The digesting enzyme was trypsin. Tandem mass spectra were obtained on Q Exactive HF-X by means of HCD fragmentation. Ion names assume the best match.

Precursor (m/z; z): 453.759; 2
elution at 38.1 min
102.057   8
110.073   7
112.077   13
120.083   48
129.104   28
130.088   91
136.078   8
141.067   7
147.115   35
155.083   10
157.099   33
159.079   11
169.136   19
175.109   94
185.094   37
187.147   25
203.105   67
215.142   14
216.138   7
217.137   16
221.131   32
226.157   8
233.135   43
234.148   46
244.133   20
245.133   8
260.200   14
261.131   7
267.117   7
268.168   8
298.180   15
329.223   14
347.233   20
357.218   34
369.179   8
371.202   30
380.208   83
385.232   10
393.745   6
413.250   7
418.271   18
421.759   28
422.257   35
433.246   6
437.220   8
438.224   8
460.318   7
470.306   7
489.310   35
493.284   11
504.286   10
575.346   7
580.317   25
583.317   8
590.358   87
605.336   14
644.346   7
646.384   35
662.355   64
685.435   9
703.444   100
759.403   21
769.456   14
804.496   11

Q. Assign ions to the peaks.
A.
| m/z | ion |
|---|---|
| 147.115 | y1 +K |
| 260.200 | y2 +L |
| 460.318 | y4 +TV |
| 575.346 | y5 +D |
| 646.384 | y6 +A |
| 261.131 | b2 +M(ox)I |
| 129.104 | y1-H2O |
| 130.088 | y1-NH3 |
| 268.168 | b3-CH4SO |
| 583.317 | b6-CH4SO |
| 233.135 | a2 |
| 421.759 | precursor-CH4SO^2 |

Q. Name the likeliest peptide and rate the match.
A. {"M(ox)IADTVLK": "almost certain"}
Probably mixed in: TTLTAAISK/2 at m/z 453.27, with b2 203.105, y2 234.148, y3 347.233, y4 418.271, y5 489.310, y6 590.358, y7 703.444, y8 804.496